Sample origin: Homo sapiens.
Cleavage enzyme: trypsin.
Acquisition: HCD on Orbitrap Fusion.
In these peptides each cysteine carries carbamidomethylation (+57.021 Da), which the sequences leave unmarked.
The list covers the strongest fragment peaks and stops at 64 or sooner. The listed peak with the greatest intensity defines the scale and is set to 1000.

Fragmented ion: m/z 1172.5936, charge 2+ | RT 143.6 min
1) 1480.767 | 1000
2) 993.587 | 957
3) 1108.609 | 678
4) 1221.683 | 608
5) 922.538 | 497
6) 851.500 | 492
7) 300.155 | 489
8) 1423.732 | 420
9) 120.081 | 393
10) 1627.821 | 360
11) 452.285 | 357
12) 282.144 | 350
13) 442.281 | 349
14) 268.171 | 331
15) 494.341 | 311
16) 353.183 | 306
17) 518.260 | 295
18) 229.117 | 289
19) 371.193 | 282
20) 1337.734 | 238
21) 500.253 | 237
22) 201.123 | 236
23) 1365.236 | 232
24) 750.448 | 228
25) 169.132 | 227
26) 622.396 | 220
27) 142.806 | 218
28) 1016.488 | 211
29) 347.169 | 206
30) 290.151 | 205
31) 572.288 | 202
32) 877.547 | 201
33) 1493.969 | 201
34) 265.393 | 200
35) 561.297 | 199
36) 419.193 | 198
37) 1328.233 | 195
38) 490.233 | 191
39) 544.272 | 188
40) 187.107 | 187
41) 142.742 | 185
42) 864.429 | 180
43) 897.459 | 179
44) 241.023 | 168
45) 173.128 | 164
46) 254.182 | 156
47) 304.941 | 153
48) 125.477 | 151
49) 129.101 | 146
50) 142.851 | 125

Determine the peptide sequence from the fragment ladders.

The neutral mass calculated from the precursor m/z 1172.5936 and charge 2+ is 2343.173 Da.

y series (read from the C-terminus; start 19.018, water plus a proton):
y? 268.171: +249.153 = residues not identified by this step
y? 494.341: +226.170 = maybe L/I + L/I
y? 622.396: +128.055 = Q
y? 750.448: +128.052 = Q
y? 851.500: +101.052 = T
y? 922.538: +71.038 = A
y? 993.587: +71.049 = A
y? 1108.609: +115.022 = D
y? 1221.683: +113.074 = L/I
y? 1423.732: +202.049 = tentatively D + S, order unknown
y? 1480.767: +57.035 = G
y? 1627.821: +147.054 = F
From: last y ion; to: whole peptide (MH+); difference: 716.36 = residues not identified by this step

The b-ion series, read from the N-terminus, with a start of 1.007 (one proton):
b2 229.117: +228.110 = tentatively D + L/I, or E + V, or M + P, order unknown
b3 300.155: +71.038 = A
b4 371.193: +71.038 = A
b5 518.260: +147.067 = F
b? 864.429: +346.169 = residues not identified by this step

The complement of y 1627.821 lies 199.11 from b 518.260: tentatively A + Q, order unknown

These singly charged ions give only part of the sequence: (228.110 Da)AAF(199.11 Da)FG(202.049 Da)LDAATQQ(226.170 Da)(249.153 Da). L = Leu or Ile.

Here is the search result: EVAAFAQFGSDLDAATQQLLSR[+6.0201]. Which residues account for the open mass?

228.110: EV, 228.111 by calculation
199.11: AQ, 199.096 by calculation
202.049: SD, 202.059 by calculation
226.170: LL, 226.168 by calculation
249.153: SR[+6.0201], 249.153 by calculation
Its calculated mass is 2343.180 Da, and the precursor gives 2343.173.

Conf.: 99%
Assigned peaks:
mz,ion
1480.77,y14
993.59,y9
1108.61,y10
1221.68,y11
922.54,y8
851.50,y7
300.16,b3
1423.73,y13
120.08,imm F
1627.82,y15
282.14,b3-H2O
268.17,y2
494.34,y4
353.18,b4-H2O
518.26,b5
229.12,b2
371.19,b4
500.25,b5-H2O
201.12,a2
750.45,y6
622.40,y5
347.17,int(FAQ)
290.15,int(AAF)
864.43,b8